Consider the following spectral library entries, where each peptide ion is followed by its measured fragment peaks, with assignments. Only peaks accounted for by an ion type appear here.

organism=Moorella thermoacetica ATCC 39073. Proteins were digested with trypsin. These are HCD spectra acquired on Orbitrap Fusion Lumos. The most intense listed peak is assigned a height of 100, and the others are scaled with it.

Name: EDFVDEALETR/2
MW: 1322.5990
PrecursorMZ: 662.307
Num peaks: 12
120.081 39 immonium F
175.119 24 y1
227.067 9 b2-H2O
245.077 38 b2
276.167 18 y2
374.135 8 b3-H2O
392.146 13 b3
589.326 28 y5
718.375 32 y6
833.401 100 y7
932.469 34 y8
1079.542 17 y9
Reliability: 99%

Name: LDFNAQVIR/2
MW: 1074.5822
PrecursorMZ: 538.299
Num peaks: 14
120.081 56 immonium F
175.119 69 y1
201.123 33 a2
229.118 37 b2
288.203 28 y2
387.273 22 y3
515.333 34 y4
586.368 69 y5
683.389 10 y6-NH3
700.413 72 y6
830.455 10 y7-NH3
847.476 100 y7
945.488 10 y8-NH3
962.508 65 y8
Reliability: 99%

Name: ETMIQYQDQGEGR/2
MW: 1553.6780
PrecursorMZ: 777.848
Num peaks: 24
136.076 21 immonium Y
158.092 12 y1-NH3
175.119 73 y1
213.087 32 b2-H2O
231.098 19 b2
232.141 15 y2
242.150 12 internal IQ
244.093 6 internal QD
292.130 5 internal QY
344.127 47 b3-H2O
362.140 17 b3
418.205 13 y4
457.213 7 b4-H2O
529.237 13 y5-NH3
531.736 9 y9-H2O^2
546.265 38 y5
661.292 34 y6
772.325 7 y7-NH3
789.349 41 y7
952.408 100 y8
1063.447 40 y9-NH3
1080.473 86 y9
1193.561 31 y10
1324.588 10 y11
Reliability: 99%

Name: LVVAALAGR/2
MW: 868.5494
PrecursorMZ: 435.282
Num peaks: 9
158.093 15 y1-NH3
175.119 100 y1
185.165 65 a2
213.160 29 b2
416.262 11 y4
487.299 32 y5
558.336 51 y6
657.405 91 y7
756.472 10 y8
Reliability: 99%

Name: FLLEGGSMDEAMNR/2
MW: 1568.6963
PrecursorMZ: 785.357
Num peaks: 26
120.081 29 immonium F
175.119 18 y1
199.181 7 internal LL-CO
215.139 14 internal LE-CO
227.176 4 internal LL
233.165 81 a2
243.133 12 internal LE
261.160 63 b2
272.134 4 y2-NH3
289.160 5 y2
300.157 4 internal LEG
374.243 10 b3
420.202 7 y3
491.241 19 y4
620.283 28 y5
735.308 19 y6
776.839 10 precursor-NH3^2
866.343 15 y7
953.384 14 y8
1010.402 21 y9
1049.409 5 y10-H2O
1050.408 6 y10-NH3
1067.425 100 y10
1178.457 17 y11-H2O
1196.467 67 y11
1309.553 42 y12
Reliability: 99%

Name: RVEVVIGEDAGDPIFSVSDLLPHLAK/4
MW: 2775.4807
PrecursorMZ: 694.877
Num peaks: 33
120.081 20 immonium F
129.103 8 y1-H2O
147.113 7 y1
159.077 14 internal GE-CO
183.149 41 internal PI-CO
187.072 19 internal GE
201.124 9 y2-NH3
211.144 33 internal PI
235.121 7 internal PH
244.093 11 internal DAG
302.099 15 internal GED
324.227 6 internal LLP
358.216 7 internal PIF
359.121 8 internal DAGD
385.219 9 b3
415.182 9 internal IGED
484.290 29 b4
555.364 19 a5
565.347 60 y5
583.357 100 b5
678.433 10 y6
753.465 32 b7
768.945 17 y14^2
791.518 9 y7
865.482 9 b8-NH3
882.513 11 b8
993.577 36 y9
997.531 30 b9
1092.643 13 y10
1179.679 34 y11
1240.609 8 b12
1326.745 32 y12
1536.877 10 y14
Reliability: 99%